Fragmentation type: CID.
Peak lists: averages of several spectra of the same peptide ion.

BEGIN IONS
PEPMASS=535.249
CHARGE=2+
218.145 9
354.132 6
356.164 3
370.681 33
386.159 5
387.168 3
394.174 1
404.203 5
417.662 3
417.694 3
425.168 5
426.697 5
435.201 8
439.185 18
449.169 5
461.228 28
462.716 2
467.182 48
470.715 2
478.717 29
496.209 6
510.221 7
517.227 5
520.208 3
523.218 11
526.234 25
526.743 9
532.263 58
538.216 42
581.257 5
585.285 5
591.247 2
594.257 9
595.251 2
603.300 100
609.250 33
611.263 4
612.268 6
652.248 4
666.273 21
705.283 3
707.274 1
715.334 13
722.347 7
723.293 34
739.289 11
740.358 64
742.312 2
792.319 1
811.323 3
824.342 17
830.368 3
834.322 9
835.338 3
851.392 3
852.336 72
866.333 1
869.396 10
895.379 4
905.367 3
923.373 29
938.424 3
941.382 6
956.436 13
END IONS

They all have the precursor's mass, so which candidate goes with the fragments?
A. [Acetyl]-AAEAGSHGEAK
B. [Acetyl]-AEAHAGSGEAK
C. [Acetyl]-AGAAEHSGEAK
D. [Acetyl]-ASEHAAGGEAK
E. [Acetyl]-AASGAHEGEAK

Answer: D
Per candidate, the matched b and y ions number 8 for A, 8 for B, 8 for C, 18 for D and 8 for E.

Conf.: firm
Annotated peaks: y7 = 603.300, b9 = 852.336, y8 = 740.358, y6 = 532.263, b4 = 467.182, b5 = 538.216, b8 = 723.293, y8++ = 370.681, b6 = 609.250, y10++ = 478.717, b10 = 923.373, y5 = 461.228, p-H2O++ = 526.234, b7 = 666.273, a4 = 439.185, a9 = 824.342, y10 = 956.436, y9 = 869.396, p-H2O++ iso1 = 526.743, b9-H2O = 834.322, y2 = 218.145, y9++ = 435.201, a5 = 510.221, y8-H2O = 722.347, int SEH = 354.132, y7-H2O = 585.285, y4 = 404.203, b4-H2O = 449.169, a6 = 581.257, int SEHA = 425.168, a10 = 895.379, b8-H2O = 705.283, b10-H2O = 905.367, b9-H2O iso1 = 835.338, b9-H2O++ = 417.662, y9-H2O = 851.392, b5-H2O = 520.208, y10-H2O = 938.424, b6-H2O = 591.247